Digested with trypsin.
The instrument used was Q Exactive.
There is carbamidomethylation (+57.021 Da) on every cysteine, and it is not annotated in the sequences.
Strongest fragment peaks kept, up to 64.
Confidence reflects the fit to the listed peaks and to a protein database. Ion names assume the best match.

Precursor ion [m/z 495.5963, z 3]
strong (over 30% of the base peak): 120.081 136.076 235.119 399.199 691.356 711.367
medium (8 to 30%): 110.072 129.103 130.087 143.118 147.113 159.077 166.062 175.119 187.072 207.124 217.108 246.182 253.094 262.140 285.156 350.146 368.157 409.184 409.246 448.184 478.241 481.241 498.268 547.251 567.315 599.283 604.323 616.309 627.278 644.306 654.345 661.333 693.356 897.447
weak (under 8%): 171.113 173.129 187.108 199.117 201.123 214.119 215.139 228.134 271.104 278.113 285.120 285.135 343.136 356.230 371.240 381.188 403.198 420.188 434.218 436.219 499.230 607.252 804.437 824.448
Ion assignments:
711.37 → y7
136.08 → immonium Y
129.10 → y1-H2O
147.11 → y1
693.36 → y7-H2O
661.33 → b6
644.31 → b6-NH3
285.16 → b3
498.27 → b5
409.25 → y3
481.24 → b5-NH3
130.09 → y1-NH3
654.35 → y6
143.12 → a2
567.32 → y5
246.18 → y2
171.11 → b2
824.45 → y8
Top candidate: IGNVNYLGSGTYVK - secure
Mods: none
Molecular formula: C67H105N17O21
Monoisotopic mass: 1483.7671 Da
Bonds covered: 10 of 13
Source protein: NAD(P)-dependent alcohol dehydrogenase (adh, A0A0B7H1Q9)
Protein positions: 262-275